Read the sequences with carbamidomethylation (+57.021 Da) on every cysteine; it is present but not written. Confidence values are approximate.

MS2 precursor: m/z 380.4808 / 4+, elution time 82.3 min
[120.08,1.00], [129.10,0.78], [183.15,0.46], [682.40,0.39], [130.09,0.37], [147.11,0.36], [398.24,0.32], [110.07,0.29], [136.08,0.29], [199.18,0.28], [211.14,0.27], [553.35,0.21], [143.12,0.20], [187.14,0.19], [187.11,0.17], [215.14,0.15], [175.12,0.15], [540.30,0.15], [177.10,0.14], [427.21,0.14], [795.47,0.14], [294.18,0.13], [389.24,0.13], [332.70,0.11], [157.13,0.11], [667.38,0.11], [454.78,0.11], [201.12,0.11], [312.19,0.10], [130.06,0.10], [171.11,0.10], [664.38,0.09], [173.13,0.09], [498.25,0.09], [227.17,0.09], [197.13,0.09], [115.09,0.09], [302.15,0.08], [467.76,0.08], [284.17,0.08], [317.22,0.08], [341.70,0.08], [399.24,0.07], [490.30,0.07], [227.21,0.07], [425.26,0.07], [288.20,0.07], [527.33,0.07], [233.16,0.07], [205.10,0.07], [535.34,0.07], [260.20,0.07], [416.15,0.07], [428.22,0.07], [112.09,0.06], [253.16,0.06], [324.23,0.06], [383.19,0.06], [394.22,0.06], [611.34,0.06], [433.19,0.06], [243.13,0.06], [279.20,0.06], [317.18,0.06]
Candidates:
1. IPITDALLELRHK (confidence 99%)
Error: +0.7 ppm; Bond coverage: 9 of 12; Stretches of unproven order: I1-P2, T4-D5, L10-R11
What each peak is:
- y(1)-H2O, 129.10
- a(2), 183.15
- y(5), 682.40
- y(1)-NH3, 130.09
- y(1), 147.11
- y(6)^2+, 398.24
- imm H, 110.07
- b(2), 211.14
- y(4), 553.35
- b(5), 540.30
- PITD internal, 427.21
- y(6), 795.47
- PIT-H2O internal, 294.18
- y(6)-H2O^2+, 389.24
- y(5)-H2O^2+, 332.70
- y(7)^2+, 454.78
- PIT internal, 312.19
- y(5)-H2O, 664.38
- PITDA internal, 498.25
- y(2), 284.17
- y(5)^2+, 341.70
- y(8)^2+, 490.30
- imm R-NH3, 112.09
- b(3), 324.23
- b(6), 611.34

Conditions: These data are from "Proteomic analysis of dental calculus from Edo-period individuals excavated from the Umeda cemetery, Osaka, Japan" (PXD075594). Sample details: organism: Homo sapiens; material: dental calculus (archaeological). Proteins were digested with trypsin. Peptides were fragmented with HCD and the spectra were recorded on Q Exactive Plus.